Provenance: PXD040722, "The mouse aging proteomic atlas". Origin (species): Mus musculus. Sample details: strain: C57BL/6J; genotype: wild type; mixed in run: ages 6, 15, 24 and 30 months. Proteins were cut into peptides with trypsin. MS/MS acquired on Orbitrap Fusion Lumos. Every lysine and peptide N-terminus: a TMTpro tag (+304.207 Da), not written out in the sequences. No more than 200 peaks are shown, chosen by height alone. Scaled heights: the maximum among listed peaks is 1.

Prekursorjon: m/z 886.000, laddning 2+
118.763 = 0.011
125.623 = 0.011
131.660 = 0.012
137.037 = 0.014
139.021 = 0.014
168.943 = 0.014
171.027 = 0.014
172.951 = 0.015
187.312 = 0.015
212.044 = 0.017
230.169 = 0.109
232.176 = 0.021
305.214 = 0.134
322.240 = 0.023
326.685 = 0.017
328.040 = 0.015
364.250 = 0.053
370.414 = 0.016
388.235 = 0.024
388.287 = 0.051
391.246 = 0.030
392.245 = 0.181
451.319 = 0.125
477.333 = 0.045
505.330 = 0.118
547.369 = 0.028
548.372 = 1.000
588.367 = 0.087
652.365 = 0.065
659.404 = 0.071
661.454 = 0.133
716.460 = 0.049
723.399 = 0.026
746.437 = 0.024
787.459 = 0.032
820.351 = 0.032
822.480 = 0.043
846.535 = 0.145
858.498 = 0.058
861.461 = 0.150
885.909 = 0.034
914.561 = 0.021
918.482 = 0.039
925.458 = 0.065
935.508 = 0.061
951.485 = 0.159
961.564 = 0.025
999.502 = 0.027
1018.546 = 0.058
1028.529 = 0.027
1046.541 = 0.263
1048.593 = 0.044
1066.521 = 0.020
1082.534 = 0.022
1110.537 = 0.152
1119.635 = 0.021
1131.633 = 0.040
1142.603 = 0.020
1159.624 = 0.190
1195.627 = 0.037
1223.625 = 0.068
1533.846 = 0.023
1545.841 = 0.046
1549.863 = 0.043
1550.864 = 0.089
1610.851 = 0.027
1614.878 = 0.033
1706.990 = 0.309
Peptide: SLM(ox)ASDGQLPK
Probability correct: 99%
Modified residues: oxidation on M3
Molecular formula: C64[13C]14H133N15[15N]4O24S
Calculated monoisotopic mass: 1769.9843 Da
From protein: Sarcospan (Sspn, Q62147)
Precursor neutral mass: 1769.985 Da
Residues the ladder does not order: G7-Q8
Annotated peaks: y(2) at 548.372, b(8)-CH4SO at 1046.541, b(9)-CH4SO at 1159.624, b(1) at 392.245, b(8) at 1110.537, b(6)-CH4SO at 861.461, y(5) at 846.535, intact tag at 305.214, y(3) at 661.454, y(1) at 451.319, b(2) at 505.330, b(3)-CH4SO at 588.367, b(4)-CH4SO at 659.404, b(9) at 1223.625, b(3) at 652.365, b(6) at 925.458, a(1) at 364.250, a(2) at 477.333, y(7) at 1048.593, b(7)-CH4SO at 918.482, a(9) at 1195.627, b(4) at 723.399, y(6) at 961.564, b(5)-CH4SO at 746.437, y(8) at 1119.635